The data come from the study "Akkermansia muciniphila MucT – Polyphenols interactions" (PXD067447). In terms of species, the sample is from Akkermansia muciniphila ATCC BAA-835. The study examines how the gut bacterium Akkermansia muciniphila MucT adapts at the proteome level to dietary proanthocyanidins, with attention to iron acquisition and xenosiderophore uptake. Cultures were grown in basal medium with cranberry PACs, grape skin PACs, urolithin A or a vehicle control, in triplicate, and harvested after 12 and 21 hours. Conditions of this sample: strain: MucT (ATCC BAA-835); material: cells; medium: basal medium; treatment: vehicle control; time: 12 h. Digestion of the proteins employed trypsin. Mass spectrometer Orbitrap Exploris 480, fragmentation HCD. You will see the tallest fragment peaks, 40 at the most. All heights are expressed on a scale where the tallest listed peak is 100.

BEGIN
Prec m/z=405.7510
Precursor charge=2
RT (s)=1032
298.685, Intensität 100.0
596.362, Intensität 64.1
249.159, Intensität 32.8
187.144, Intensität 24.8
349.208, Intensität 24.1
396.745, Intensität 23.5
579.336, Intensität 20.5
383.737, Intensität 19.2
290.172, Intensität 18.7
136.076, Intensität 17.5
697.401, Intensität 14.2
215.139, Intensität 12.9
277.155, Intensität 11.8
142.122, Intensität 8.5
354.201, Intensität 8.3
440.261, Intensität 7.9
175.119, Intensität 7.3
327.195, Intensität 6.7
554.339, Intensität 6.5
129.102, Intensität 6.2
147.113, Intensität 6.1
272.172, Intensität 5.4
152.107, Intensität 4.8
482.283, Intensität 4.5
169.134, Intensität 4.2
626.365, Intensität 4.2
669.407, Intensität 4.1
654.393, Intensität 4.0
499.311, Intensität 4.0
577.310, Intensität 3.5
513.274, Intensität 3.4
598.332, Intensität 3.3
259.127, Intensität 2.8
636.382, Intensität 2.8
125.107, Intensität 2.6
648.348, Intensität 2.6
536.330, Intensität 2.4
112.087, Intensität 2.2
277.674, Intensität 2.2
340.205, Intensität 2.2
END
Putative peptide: TLRAPPR
Reliability: uncertain, 55%
Lower-ranked matches: TRLAPPR (outside chance, 20%); none of these (outside chance, 25%)
Precursor neutral mass: 809.487 Da
Peak assignments, assuming the first:
m/z 112.087: immonium R-NH3
m/z 175.119: y1
m/z 187.144: a2
m/z 215.139: b2
m/z 272.172: y2
m/z 290.172: y5-NH3^2
m/z 298.685: y5^2
m/z 396.745: prec-H2O^2
m/z 440.261: y4
m/z 579.336: y5-NH3
m/z 596.362: y5
m/z 636.382: b6